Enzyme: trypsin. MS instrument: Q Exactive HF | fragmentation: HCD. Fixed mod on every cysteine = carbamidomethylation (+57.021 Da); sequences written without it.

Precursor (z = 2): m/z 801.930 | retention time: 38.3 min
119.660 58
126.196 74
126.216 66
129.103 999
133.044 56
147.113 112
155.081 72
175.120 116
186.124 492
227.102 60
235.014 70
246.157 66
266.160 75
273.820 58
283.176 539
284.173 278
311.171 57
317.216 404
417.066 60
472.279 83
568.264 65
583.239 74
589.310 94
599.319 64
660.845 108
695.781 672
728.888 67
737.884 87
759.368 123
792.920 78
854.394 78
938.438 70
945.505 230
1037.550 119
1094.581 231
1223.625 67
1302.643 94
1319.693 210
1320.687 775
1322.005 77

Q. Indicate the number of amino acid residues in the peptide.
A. 15 residues.

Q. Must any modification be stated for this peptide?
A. No, there is none to report.

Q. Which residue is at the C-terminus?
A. Lysine (K)

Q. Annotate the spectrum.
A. 147.113 y(1) +K, 284.173 y(2) +H, 599.319 y(5) +SEV, 1037.550 y(9), 1094.581 y(10) +G, 1223.625 y(11) +E, 1320.687 y(12) +P, 660.845 y(12)++, 155.081 b(2) +PG, 283.176 b(3) +K, 1319.693 b(13), 728.888 b(14)++ +H, 129.103 y(1)-H2O, 266.160 y(2)-H2O, 1302.643 b(13)-NH3, 792.920 p-H2O++

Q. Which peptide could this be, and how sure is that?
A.
#1 PGKPEGPLEVSEVHK 0.99

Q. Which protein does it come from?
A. Bent, isoform F (bt, D1YSG0), residues 4484 to 4498.

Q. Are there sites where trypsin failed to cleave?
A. Missed cleavages: none.

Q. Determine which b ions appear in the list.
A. b2, b3, b13 and b14.

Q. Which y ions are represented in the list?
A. y1, y2, y5, y9, y10, y11 and y12.